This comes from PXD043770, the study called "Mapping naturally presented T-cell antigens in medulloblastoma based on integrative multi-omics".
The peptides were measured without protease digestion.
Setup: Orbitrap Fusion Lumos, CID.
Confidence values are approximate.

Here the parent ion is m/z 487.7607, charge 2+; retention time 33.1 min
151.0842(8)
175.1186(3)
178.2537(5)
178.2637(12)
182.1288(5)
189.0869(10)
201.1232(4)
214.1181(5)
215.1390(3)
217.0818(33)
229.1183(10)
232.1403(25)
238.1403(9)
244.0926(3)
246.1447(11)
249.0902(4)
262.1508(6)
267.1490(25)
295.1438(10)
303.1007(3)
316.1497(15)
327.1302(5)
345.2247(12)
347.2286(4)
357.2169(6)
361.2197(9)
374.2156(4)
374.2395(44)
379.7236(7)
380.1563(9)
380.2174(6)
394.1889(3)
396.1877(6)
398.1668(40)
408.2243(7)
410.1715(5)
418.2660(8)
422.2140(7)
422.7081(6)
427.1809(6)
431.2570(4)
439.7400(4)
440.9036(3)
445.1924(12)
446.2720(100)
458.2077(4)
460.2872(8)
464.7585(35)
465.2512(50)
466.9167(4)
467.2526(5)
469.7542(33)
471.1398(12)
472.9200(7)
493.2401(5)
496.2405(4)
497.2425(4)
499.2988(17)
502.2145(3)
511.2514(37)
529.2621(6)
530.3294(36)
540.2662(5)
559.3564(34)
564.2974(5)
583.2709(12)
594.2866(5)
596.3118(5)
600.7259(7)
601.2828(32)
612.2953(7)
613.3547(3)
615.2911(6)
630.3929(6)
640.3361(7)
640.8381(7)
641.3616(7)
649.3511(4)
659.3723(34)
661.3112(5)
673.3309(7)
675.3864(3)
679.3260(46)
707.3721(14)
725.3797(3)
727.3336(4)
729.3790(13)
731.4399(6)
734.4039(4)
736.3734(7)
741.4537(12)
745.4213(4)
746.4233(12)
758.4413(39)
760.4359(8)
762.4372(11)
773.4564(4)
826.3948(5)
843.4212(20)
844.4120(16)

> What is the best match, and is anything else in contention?
SEVEGVKNI (confidence 99%)

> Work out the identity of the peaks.
- 246.1447: y2
- 374.2395: y3
- 530.3294: y5
- 659.3723: y6
- 758.4413: y7
- 379.7236: y7²⁺
- 217.0818: b2
- 316.1497: b3
- 445.1924: b4
- 502.2145: b5
- 601.2828: b6
- 729.3790: b7
- 843.4212: b8
- 422.2140: b8²⁺
- 229.1183: y2-NH3
- 357.2169: y3-NH3
- 641.3616: y6-H2O
- 427.1809: b4-H2O
- 583.2709: b6-H2O
- 826.3948: b8-NH3
- 189.0869: a2
Likely interfering peptide: ENTAITIGR, charge 2, m/z 487.77; its peaks: y1 175.1186, y2 232.1403, b2 244.0926, y3 345.2247, y4 446.2720, b5 529.2621, y5 559.3564, y6 630.3929, y7 731.4399